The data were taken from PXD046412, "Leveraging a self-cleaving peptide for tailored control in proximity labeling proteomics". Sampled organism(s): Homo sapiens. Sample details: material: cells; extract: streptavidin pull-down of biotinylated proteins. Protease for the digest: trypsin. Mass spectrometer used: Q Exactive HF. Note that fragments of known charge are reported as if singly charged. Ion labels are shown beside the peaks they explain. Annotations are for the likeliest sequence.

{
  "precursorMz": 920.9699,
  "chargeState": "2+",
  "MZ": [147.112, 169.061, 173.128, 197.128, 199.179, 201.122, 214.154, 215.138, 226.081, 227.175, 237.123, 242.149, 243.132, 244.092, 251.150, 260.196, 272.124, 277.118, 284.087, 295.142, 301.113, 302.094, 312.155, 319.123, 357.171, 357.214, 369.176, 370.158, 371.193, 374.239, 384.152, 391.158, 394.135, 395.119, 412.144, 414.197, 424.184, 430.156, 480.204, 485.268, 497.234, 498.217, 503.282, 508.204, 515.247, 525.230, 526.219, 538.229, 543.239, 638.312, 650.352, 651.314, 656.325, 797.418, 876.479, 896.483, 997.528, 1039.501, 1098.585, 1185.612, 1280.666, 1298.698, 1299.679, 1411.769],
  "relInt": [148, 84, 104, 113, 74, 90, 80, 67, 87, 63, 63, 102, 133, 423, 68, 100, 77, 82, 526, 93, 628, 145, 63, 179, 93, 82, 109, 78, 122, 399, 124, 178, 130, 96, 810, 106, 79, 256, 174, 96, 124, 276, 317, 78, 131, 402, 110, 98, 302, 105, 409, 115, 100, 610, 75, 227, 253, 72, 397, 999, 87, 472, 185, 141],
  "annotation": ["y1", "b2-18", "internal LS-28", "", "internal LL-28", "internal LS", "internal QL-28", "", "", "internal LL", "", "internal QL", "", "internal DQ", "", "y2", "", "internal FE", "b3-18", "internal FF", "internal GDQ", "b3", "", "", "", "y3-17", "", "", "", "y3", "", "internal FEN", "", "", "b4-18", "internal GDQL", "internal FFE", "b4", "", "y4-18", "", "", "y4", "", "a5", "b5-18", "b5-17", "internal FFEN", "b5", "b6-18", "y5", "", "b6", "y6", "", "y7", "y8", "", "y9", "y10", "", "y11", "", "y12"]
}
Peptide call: EGDQLLSTTVFFENIK
Estimated confidence: 99%
Precursor error: -0.1 ppm; Organism: Homo sapiens; Neutral mass: 1839.925 Da; Order not fixed by the main ion series: E1-D3